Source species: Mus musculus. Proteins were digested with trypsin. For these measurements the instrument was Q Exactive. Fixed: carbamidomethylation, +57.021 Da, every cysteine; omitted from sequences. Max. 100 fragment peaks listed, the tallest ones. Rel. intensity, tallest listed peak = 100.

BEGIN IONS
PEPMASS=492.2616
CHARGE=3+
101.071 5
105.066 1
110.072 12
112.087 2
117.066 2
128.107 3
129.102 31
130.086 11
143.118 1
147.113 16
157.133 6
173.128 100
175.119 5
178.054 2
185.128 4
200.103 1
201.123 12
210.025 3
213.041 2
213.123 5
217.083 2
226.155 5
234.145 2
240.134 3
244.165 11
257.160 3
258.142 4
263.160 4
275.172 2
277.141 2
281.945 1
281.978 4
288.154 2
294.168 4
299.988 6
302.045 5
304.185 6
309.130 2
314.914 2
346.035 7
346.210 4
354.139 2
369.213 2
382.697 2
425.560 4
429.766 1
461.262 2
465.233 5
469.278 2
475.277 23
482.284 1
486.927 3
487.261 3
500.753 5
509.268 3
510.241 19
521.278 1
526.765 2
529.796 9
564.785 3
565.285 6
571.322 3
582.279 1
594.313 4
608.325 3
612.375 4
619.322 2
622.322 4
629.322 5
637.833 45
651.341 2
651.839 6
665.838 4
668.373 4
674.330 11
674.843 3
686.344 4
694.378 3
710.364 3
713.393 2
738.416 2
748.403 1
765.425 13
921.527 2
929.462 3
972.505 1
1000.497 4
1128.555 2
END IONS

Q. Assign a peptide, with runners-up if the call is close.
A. SISEHRPPPQAQK
Est. probability: 0.99

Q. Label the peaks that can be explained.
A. 101.071: imm. Q; 110.072: imm. H; 112.087: imm. R-NH3; 129.102: y1-H2O; 130.086: y1-NH3; 147.113: y1; 173.128: a2; 200.103: int QA; 201.123: b2; 217.083: int SE; 257.160: y2-H2O; 258.142: y2-NH3; 275.172: y2; 288.154: b3; 294.168: int HR; 346.210: y3; 354.139: int SEH; 425.560: y11 3+; 461.262: y8 2+; 510.241: int SEHR; 521.278: y9-NH3 2+; 529.796: y9 2+; 565.285: b10 2+; 571.322: y5; 594.313: y10 2+; 619.322: int PPPQAQ; 629.322: y11-NH3 2+; 637.833: y11 2+; 651.341: y6-NH3; 668.373: y6; 694.378: y12 2+; 710.364: b6; 748.403: y7-NH3; 765.425: y7; 921.527: y8